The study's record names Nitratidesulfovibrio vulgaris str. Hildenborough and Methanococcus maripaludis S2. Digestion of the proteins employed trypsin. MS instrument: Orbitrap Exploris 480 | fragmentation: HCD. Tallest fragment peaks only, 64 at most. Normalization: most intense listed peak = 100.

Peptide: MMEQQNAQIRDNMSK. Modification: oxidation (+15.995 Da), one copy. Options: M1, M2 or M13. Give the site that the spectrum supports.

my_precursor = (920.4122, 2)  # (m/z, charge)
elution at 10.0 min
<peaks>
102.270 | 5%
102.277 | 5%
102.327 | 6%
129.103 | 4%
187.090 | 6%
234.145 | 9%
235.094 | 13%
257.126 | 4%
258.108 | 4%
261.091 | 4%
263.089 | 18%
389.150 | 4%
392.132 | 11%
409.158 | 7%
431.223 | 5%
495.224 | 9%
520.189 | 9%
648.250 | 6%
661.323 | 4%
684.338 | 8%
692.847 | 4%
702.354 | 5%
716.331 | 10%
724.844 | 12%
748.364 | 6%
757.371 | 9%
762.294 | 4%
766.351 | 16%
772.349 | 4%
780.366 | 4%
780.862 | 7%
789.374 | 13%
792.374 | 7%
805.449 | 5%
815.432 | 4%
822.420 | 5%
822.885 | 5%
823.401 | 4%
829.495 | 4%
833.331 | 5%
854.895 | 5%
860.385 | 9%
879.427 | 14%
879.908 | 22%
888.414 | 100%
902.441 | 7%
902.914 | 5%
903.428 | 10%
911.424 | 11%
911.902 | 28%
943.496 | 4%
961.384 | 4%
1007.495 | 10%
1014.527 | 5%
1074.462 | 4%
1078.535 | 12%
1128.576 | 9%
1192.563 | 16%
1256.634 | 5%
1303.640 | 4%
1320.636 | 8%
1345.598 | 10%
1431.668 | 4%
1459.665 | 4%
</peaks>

Position of the modification: M13. Written out: MMEQQNAQIRDNM[+15.9949]SK. M13 fits b_2 at 263.089, y_6 at 766.351 and y_10 at 1192.563; the alternative, M2, fails to. Judged by b_2 at 263.089, y_6 at 766.351 and y_10 at 1192.563, the fit is to M13 and not to M1.

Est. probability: 0.99
Labelled peaks: 234.145 [y_2], 495.224 [y_4], 766.351 [y_6], 879.427 [y_7], 1007.495 [y_8], 1078.535 [y_9], 1192.563 [y_10], 1320.636 [y_11], 724.844 [y_12^2], 789.374 [y_13^2], 854.895 [y_14^2], 263.089 [b_2], 392.132 [b_3], 520.189 [b_4], 648.250 [b_5], 762.294 [b_6], 833.331 [b_7], 961.384 [b_8], 1074.462 [b_9], 1345.598 [b_11], 1459.665 [b_12], 129.103 [y_1-18], 702.354 [y_6-64], 431.223 [y_7-18^2], 943.496 [y_8-64], 1128.576 [y_10-64], 1256.634 [y_11-64], 1431.668 [y_12-17], 692.847 [y_12-64^2], 716.331 [y_12-17^2], 757.371 [y_13-64^2], 780.366 [y_13-18^2], 780.862 [y_13-17^2], 235.094 [a_2], 888.414 [prec-64^2], 911.902 [prec-17^2], 257.126 [int QQ], 258.108 [int EQ], 261.091 [int ME], 389.150 [int MEQ]